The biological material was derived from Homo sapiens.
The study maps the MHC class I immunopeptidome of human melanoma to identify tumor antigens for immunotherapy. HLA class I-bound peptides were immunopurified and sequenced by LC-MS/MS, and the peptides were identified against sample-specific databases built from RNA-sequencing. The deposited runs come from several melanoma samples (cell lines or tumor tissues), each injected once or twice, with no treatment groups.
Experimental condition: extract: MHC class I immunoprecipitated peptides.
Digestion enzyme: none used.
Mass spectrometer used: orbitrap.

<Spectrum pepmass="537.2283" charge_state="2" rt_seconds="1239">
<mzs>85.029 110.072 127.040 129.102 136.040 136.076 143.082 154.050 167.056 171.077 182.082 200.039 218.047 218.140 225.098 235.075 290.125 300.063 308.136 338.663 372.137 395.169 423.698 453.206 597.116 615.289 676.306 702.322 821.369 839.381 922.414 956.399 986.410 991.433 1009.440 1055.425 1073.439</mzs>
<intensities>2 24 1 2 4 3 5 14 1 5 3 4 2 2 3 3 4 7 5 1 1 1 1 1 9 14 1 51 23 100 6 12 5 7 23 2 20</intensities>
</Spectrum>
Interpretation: SM[Oxidation]HSGRYGY
ID confidence: very high, 99%
Mods: oxidation on M2 | Molecular formula: C45H64N14O15S | Calculated monoisotopic mass: 1072.4396 Da | Precursor mass error: +2.3 ppm | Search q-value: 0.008
What each peak is: 182.082 (y1), 615.289 (y5), 702.322 (y6), 839.381 (y7), 986.410 (y8), 235.075 (b2), 372.137 (b3), 821.369 (y7-18), 922.414 (y8-64), 171.077 (b2-64), 308.136 (b3-64), 395.169 (b4-64), 225.098 (internal-HS), 110.072 (imm. H), 136.076 (imm. Y)